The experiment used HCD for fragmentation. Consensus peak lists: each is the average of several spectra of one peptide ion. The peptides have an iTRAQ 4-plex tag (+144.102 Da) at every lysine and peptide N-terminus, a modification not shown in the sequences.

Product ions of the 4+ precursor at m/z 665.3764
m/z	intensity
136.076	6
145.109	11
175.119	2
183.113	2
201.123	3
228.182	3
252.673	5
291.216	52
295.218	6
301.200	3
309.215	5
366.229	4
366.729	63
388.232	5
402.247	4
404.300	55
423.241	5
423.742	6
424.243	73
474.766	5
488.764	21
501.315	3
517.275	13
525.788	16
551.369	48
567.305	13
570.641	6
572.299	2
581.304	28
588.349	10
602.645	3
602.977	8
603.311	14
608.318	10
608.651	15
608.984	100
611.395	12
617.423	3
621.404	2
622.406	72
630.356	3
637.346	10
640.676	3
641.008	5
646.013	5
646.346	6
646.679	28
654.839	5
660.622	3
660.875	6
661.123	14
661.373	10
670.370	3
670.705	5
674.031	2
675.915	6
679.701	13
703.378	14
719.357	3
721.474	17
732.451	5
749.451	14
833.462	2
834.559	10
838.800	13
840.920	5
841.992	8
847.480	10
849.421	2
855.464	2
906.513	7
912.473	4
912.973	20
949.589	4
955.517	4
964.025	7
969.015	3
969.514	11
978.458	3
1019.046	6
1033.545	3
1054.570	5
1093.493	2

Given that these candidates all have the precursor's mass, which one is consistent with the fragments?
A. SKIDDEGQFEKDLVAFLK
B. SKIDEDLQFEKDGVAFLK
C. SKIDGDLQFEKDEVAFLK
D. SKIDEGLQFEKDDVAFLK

SKIDDEGQFEKDLVAFLK (A). Matched b and y ions per candidate: 36 for A, 19 for B, 18 for C and 18 for D.

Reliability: 99%
Fragment annotation:
- b12+++, 608.984
- b5++, 424.243
- y4, 622.406
- b4++, 366.729
- y2, 404.300
- y1, 291.216
- y3, 551.369
- b13+++, 646.679
- b8++, 581.304
- b6++, 488.764
- b12++, 912.973
- y5, 721.474
- y10++, 749.451
- p-NH3++++, 661.123
- b15+++, 703.378
- b14+++, 679.701
- b7++, 517.275
- y8++, 611.395
- whole tag, 145.109
- b13++, 969.514
- b5, 847.480
- p-NH3++++ isotope, 661.373
- y6, 834.559
- y12++, 841.992
- y14++, 964.025
- y13++, 906.513
- y9++, 675.915
- p-H2O++++, 660.875
- b14++, 1019.046
- b11+++, 570.641
- internal KD, 388.232
- b4, 732.451
- b9++, 654.839
- b15++, 1054.570
- b2++, 252.673
- b3++, 309.215
- internal EK, 402.247
- y14-NH3++, 955.517
- y7, 949.589
- internal KID, 501.315
- b7, 1033.545
- b10++, 719.357
- b3, 617.423
- internal EKDL, 630.356
- b11++, 855.464
- b8-H2O++, 572.299